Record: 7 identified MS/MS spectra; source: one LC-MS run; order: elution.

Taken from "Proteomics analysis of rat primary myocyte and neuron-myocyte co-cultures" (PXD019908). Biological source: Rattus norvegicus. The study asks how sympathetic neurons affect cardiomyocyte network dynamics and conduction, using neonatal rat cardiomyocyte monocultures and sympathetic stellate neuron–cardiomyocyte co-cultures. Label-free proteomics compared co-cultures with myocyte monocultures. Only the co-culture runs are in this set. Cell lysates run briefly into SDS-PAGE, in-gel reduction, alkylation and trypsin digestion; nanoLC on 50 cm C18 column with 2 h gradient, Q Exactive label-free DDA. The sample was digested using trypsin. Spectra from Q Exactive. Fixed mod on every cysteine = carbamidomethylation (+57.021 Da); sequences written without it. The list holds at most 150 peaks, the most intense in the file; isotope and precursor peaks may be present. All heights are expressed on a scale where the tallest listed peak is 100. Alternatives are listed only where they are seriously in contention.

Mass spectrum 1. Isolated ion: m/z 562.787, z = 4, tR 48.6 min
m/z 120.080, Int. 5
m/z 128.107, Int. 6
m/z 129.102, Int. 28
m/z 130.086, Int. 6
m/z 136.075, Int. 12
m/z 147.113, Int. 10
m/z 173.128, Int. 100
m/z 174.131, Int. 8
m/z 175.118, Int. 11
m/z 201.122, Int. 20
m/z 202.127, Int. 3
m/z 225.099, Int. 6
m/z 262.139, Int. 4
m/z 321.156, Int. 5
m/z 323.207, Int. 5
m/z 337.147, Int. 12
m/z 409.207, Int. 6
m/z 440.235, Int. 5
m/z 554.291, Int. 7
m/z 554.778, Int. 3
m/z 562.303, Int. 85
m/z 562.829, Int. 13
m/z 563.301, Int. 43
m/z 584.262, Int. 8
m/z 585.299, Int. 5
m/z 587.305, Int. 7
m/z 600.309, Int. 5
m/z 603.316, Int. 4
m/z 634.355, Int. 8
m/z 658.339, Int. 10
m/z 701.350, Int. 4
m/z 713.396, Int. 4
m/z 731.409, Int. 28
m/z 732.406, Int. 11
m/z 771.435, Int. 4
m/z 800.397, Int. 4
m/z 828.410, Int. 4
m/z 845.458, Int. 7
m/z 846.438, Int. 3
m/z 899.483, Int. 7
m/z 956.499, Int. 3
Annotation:
  120.08 immonium F
  129.10 y1-H2O
  130.09 y1-NH3
  147.11 y1
  173.13 a2
  174.13 a2 isotope
  201.12 b2
  202.13 b2 isotope
  262.14 y2
  323.21 internal PPK
  409.21 y3
  585.30 internal PPKFD
  634.36 y5
  701.35 b18(3+)
  713.40 y6-H2O
  731.41 y6
  732.41 y6 isotope
  845.46 y7
Candidates:
* TVTVKEDQVM[Oxidation]QQNPPKFDK: 0.90
Intensity explained: 50%

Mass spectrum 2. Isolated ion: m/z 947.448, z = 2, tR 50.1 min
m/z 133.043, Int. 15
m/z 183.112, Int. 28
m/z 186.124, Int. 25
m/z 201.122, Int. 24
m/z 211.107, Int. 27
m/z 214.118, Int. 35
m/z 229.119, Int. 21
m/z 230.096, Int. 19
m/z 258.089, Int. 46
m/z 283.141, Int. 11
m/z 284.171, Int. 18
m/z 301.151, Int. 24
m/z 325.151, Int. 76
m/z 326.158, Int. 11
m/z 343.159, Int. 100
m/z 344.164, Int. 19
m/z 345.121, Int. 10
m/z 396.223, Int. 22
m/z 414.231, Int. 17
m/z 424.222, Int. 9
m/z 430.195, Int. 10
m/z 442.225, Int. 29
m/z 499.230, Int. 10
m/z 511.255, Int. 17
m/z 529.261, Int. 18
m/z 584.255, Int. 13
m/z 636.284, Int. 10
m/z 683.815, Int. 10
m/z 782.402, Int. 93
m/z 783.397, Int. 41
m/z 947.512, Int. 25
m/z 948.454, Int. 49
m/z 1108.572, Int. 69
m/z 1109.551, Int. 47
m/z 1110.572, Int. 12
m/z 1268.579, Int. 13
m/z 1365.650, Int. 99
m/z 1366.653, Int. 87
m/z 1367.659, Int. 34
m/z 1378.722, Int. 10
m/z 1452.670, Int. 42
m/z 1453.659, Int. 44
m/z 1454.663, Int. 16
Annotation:
  133.04 immonium C(cam)
  186.12 internal VN-CO
  201.12 a2
  211.11 b2-H2O
  214.12 internal VN
  229.12 b2
  230.10 internal PC-CO
  258.09 internal PC
  283.14 internal NVS-H2O
  284.17 y2
  301.15 internal NVS
  325.15 b3-H2O
  343.16 b3
  344.16 b3 isotope
  345.12 internal SPC
  414.23 a4
  424.22 b4-H2O
  442.23 b4
  499.23 internal PCQL
  511.26 b5-H2O
  529.26 b5
  782.40 y6
  1108.57 y9
  1268.58 y10
  1365.65 y11
  1366.65 y11 isotope
  1367.66 y11 2nd isotope
  1452.67 y12
Candidates:
* EVNVSPCPTQPCQLHK: 0.99
Intensity explained: 74%
Source protein: NPC intracellular cholesterol transporter 2 (Npc2, F7FJQ3)
Location: 68-83

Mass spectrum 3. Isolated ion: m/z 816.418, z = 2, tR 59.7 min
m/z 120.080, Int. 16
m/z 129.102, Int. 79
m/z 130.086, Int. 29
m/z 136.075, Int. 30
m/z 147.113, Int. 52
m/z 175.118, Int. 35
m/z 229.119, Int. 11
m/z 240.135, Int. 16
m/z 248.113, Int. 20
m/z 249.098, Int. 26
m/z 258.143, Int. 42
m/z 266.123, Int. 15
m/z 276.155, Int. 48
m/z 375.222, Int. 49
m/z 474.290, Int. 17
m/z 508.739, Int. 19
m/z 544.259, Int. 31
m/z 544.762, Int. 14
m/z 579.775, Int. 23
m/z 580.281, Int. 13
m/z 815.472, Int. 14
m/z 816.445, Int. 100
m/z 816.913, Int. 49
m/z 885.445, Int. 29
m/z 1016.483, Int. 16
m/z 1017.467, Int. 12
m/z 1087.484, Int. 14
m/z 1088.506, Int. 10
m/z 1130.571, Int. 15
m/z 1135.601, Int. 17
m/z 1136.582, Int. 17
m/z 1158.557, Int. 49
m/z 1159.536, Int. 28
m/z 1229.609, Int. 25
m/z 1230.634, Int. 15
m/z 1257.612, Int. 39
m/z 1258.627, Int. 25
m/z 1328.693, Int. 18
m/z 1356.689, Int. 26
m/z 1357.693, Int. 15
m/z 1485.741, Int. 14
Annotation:
  129.10 y1-H2O
  130.09 y1-NH3
  147.11 y1
  229.12 internal VE
  258.14 y2-H2O
  276.16 y2
  375.22 y3
  474.29 y4
  508.74 b10(2+)
  544.26 b11(2+)
  544.76 b11(2+) isotope
  579.78 b12(2+)
  580.28 b12(2+) isotope
  885.45 b9
  1016.48 b10
  1158.56 b12
  1257.61 b13
  1328.69 a14
  1356.69 b14
  1357.69 b14 isotope
  1485.74 b15
Candidates:
* RAAQLCGAGMAAVVEK: 0.90
Intensity explained: 56%
Source protein: Hexokinase-1 (Hk1, P05708)
Location: 829-844

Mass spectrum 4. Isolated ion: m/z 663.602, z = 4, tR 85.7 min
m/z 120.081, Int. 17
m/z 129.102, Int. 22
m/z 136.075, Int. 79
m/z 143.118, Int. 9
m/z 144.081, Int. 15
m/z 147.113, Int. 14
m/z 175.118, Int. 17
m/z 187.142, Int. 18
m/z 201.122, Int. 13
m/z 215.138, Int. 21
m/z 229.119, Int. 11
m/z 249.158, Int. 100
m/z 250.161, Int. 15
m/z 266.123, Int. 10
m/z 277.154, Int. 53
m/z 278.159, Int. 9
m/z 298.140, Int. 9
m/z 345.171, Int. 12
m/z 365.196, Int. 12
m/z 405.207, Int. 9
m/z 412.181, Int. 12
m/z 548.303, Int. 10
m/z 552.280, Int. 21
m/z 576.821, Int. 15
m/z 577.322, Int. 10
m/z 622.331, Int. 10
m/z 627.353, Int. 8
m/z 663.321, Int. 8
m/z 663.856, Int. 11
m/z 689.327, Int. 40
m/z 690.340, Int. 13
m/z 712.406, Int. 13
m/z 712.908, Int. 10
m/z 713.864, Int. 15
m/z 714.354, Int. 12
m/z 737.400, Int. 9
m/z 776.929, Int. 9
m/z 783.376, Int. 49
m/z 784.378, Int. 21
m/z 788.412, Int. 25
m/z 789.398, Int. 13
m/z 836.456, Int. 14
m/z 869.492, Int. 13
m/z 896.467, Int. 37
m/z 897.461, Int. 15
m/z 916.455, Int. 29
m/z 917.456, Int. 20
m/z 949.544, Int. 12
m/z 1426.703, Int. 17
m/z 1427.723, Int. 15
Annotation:
  120.08 immonium F
  136.08 immonium Y
  175.12 y1
  187.14 internal IT-CO
  215.14 internal IT
  249.16 a2
  250.16 a2 isotope
  266.12 internal HQ
  277.15 b2
  278.16 b2 isotope
  298.14 internal PAE
  345.17 y5(2+)
  405.21 y3
  412.18 internal PAEN
  552.28 y4
  689.33 y5
  713.86 y12(2+)
  788.41 y6
  916.46 y7
  917.46 y7 isotope
  1426.70 y12
Candidates:
* IYITLTGVHQVPAENVQVHFTER: 0.90
Intensity explained: 57%
Source protein: Calcyclin-binding protein (Cacybp, Q6AYK6)
Location: 90-112

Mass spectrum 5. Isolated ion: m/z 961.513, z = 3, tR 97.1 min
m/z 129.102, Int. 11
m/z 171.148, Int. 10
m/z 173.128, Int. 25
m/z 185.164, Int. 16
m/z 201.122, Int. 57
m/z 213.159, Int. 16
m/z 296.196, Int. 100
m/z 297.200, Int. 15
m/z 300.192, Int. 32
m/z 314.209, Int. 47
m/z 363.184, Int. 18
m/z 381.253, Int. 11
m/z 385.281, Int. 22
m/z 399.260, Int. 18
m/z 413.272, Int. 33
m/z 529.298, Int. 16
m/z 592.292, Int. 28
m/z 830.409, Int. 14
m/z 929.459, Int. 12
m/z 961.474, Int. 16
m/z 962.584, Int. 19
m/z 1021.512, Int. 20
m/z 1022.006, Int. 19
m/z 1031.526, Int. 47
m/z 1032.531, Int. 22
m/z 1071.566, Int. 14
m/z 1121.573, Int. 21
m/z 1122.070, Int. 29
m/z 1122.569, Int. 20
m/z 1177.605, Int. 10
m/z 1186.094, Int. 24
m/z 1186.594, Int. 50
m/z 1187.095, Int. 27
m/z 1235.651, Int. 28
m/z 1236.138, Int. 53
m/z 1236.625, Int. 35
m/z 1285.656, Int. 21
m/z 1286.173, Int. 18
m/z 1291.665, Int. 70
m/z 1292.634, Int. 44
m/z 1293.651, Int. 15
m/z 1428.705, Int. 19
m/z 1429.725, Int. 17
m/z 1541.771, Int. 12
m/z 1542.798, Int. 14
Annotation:
  129.10 y1-H2O
  173.13 a2
  185.16 internal IV-CO
  201.12 b2
  213.16 internal IV
  296.20 b3-H2O
  297.20 b3-H2O isotope
  300.19 internal SIV
  314.21 b3
  363.18 y3
  385.28 a4
  399.26 internal SIVV
  413.27 b4
  592.29 y5
  1021.51 y17(2+)
  1022.01 y17(2+) isotope
  1031.53 y9
  1032.53 y9 isotope
  1121.57 y19(2+)
  1122.07 y19(2+) isotope
  1122.57 y19(2+) 2nd isotope
  1177.61 y20-NH3(2+)
  1186.09 y20(2+)
  1186.59 y20(2+) isotope
  1187.10 y20(2+) 2nd isotope
  1235.65 y21(2+)
  1291.67 y11
  1428.71 y12
  1541.77 y13
Candidates:
* ISIVVETVYTHVLHPYPTQITQSEK: 0.99
Intensity explained: 72%
Source protein: Dolichyl-diphosphooligosaccharide--protein glycosyltransferase subunit 1 (Rpn1, P07153)
Location: 125-149

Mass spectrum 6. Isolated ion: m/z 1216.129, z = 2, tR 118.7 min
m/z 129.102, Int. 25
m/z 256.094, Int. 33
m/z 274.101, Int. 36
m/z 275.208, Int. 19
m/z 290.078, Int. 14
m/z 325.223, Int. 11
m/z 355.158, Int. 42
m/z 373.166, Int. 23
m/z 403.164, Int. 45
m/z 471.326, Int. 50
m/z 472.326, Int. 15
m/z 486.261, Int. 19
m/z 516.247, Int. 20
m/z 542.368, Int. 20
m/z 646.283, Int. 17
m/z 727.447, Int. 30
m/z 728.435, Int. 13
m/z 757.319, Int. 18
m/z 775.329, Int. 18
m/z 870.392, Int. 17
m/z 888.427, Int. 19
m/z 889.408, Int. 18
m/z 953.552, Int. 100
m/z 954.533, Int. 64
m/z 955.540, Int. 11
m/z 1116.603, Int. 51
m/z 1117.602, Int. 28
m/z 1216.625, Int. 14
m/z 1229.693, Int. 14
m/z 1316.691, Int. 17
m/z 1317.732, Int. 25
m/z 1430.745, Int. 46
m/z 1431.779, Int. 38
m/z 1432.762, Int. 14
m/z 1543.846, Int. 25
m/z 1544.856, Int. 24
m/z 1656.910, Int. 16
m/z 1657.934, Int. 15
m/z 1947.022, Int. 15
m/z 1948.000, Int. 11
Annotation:
  129.10 y1-H2O
  256.09 b3-H2O
  274.10 b3
  275.21 y2
  290.08 internal CE
  325.22 internal PVK
  355.16 b4-H2O
  373.17 b4
  403.16 internal LCE
  471.33 y4
  472.33 y4 isotope
  486.26 b5
  516.25 internal LCEL
  542.37 y5
  646.28 b6
  727.45 y7
  757.32 b7-H2O
  775.33 b7
  870.39 b8-H2O
  888.43 b8
  953.55 y9
  1116.60 y10
  1117.60 y10 isotope
  1229.69 y11
  1430.75 y13
  1543.85 y14
  1544.86 y14 isotope
  1656.91 y15
Candidates:
* DGTVLCELINSLYPEGQAPVKK: 0.99
Intensity explained: 76%
Source protein: Transgelin-2 (Tagln2, Q5XFX0)
Location: 58-79

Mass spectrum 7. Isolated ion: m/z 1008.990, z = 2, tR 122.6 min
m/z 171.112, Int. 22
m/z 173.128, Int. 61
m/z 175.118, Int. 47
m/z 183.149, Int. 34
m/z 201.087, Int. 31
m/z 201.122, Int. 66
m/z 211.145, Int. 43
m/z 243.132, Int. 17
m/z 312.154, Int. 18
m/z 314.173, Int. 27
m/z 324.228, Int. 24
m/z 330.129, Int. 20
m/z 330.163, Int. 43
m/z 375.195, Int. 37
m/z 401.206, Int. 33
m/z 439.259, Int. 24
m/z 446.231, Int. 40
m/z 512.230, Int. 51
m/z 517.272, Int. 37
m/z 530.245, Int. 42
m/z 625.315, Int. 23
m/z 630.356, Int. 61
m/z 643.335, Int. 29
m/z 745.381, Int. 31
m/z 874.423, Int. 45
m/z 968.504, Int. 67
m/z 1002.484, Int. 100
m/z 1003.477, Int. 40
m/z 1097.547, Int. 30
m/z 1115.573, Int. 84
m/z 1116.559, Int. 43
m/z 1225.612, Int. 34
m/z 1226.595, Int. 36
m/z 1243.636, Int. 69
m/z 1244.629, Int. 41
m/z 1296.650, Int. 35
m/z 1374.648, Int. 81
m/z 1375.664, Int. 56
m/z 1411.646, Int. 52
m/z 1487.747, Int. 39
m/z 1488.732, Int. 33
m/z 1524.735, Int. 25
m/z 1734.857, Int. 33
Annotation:
  173.13 a2
  175.12 y1
  201.09 internal EA
  201.12 b2
  243.13 internal LE
  312.15 b3-H2O
  330.13 internal EAE
  330.16 b3
  375.20 y3
  401.21 b4
  446.23 y4
  512.23 b5-H2O
  517.27 y5
  530.25 b5
  625.32 b6-H2O
  630.36 y6
  643.34 b6
  745.38 y7
  874.42 y8
  1002.48 y9
  1097.55 y10-H2O
  1115.57 y10
  1225.61 y11-H2O
  1226.60 y11-NH3
  1243.64 y11
  1244.63 y11 isotope
  1374.65 y12
  1487.75 y13
Candidates:
* SLEAELMQLQEDLAAAER: 0.90
Intensity explained: 69%
Source protein: Myosin-11 (Fragments) (Myh11, Q63862)
Location: 1039-1056